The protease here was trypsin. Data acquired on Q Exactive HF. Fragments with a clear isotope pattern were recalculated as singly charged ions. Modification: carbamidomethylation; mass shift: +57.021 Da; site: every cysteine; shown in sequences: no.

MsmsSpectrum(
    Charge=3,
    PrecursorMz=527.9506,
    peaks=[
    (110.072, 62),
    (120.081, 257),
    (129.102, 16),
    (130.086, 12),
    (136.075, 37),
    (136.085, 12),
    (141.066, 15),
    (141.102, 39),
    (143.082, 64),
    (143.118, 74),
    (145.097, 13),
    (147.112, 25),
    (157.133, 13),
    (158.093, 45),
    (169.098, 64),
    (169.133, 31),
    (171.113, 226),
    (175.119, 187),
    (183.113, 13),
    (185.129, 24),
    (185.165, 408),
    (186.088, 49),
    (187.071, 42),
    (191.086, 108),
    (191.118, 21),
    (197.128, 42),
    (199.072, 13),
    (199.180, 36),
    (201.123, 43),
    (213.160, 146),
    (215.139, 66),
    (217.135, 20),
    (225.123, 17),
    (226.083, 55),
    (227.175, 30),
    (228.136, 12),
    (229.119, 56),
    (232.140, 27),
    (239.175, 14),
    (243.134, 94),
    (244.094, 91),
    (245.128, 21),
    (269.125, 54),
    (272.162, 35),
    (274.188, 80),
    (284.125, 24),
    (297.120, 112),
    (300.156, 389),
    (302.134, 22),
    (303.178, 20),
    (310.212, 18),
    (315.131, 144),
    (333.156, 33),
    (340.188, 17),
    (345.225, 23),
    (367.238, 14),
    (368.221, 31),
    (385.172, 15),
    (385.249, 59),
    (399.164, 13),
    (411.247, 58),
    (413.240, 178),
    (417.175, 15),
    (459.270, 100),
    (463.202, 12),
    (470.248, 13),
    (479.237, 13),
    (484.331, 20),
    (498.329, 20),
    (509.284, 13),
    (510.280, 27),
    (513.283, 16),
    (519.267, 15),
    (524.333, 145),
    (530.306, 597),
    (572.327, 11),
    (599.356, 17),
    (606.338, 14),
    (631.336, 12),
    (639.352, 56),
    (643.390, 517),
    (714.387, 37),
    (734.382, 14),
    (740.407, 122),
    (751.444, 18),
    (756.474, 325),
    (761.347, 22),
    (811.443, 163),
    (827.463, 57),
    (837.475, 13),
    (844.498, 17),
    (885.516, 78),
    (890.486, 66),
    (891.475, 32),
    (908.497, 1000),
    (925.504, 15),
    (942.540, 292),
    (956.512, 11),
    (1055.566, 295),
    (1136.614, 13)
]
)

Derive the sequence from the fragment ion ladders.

At charge 3+, a precursor m/z of 527.9506 gives a neutral mass of 1580.830 Da.

y series read C-terminus first; origin at water plus a proton (19.018):
y1 175.119: +156.101 = R
y2 274.188: +99.069 = V
y3 411.247: +137.059 = H
y4 524.333: +113.086 = L/I
y5 639.352: +115.019 = D
y6 740.407: +101.055 = T
y7 811.443: +71.036 = A
y8 908.497: +97.054 = P
y9 1055.566: +147.069 = F
Whole peptide (MH+) minus the last y ion: 526.27 = an unresolved gap

So far the sequence reads <gap 526.27>FPATDLHVR, with masses in place of the unread parts. Leu and Ile weigh the same, so both are written L.

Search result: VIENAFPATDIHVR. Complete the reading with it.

- VIENA: calculated 526.275, observed 526.27
Total: 1580.831 Da calculated, 1580.830 Da from the precursor.

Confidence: 0.99
Peak assignments: 175.119: y1, 274.188: y2, 411.247: y3, 524.333: y4, 639.352: y5, 740.407: y6, 811.443: y7, 908.497: y8, 1055.566: y9, 213.160: b2, 158.093: y1-NH3, 890.486: y8-H2O, 891.475: y8-NH3, 185.165: a2, 297.120: internal ENA-H2O, 315.131: internal ENA, 333.156: internal NAF, 385.172: internal PATD, 110.072: imm(H), 120.081: imm(F)